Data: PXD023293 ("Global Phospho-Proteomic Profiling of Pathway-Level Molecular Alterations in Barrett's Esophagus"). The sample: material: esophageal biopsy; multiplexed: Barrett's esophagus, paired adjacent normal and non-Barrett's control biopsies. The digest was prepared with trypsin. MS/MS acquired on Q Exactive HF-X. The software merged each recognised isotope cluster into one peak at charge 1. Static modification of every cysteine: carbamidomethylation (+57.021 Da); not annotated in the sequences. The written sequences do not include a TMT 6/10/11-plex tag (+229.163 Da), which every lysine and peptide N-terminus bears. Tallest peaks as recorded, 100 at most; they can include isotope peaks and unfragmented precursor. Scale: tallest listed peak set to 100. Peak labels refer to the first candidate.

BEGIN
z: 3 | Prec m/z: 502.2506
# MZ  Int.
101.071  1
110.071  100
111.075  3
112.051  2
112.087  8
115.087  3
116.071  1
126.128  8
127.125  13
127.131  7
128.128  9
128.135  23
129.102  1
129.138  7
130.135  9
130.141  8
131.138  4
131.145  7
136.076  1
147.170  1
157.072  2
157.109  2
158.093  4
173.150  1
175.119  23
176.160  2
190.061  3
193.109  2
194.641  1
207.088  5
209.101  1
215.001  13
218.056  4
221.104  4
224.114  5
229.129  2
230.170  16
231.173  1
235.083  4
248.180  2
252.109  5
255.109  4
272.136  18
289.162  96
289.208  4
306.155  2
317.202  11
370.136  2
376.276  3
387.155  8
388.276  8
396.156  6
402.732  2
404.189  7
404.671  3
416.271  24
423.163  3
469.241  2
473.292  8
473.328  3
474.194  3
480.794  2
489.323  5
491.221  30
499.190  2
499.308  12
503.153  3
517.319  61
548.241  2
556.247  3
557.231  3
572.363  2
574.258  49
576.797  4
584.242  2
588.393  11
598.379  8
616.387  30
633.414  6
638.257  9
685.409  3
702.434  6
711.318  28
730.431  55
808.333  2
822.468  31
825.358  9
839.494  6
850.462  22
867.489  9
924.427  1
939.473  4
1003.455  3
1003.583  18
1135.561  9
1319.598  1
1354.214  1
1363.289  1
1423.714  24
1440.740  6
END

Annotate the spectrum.
- y1 +R, 175.119
- y2 +N, 289.162
- y3 +D, 404.189
- y4 +S, 491.221
- y5 +M(ox), 638.257
- b1 +S, 317.202
- b2 +V, 416.271
- b3 +T, 517.319
- b4 +V, 616.387
- b5 +N, 730.431
- b6 +H, 867.489
- y1-H2O, 157.109
- y1-NH3, 158.093
- y2-NH3, 272.136
- y4-NH3, 474.194
- y5-CH4SO, 574.258
- y6-CH4SO, 711.318
- y7-CH4SO, 825.358
- y8-CH4SO, 924.427
- b3-H2O, 499.308
- b4-H2O, 598.379
- b6-NH3, 850.462
- a1, 289.208
- a2, 388.276
- a3, 489.323
- a4, 588.393
- a5, 702.434
- a6, 839.494
- int(NH-CO), 224.114
- int(NH), 252.109
- immonium H, 110.071
- immonium R-NH3, 112.087
- whole tag, 230.170
- reporter, 126.128
- reporter, 127.125
- reporter, 127.131
- reporter, 128.128
- reporter, 128.135
- reporter, 129.138
- reporter, 130.135
- reporter, 130.141
- reporter, 131.138
- reporter, 131.145
- immonium H 13C, 111.075
- whole tag 13C, 231.173

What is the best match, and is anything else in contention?
SVTVNHM(ox)SDNR (confidence 0.99)

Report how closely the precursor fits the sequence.
Since the calculated m/z is 502.2507, the error works out to -0.2 ppm.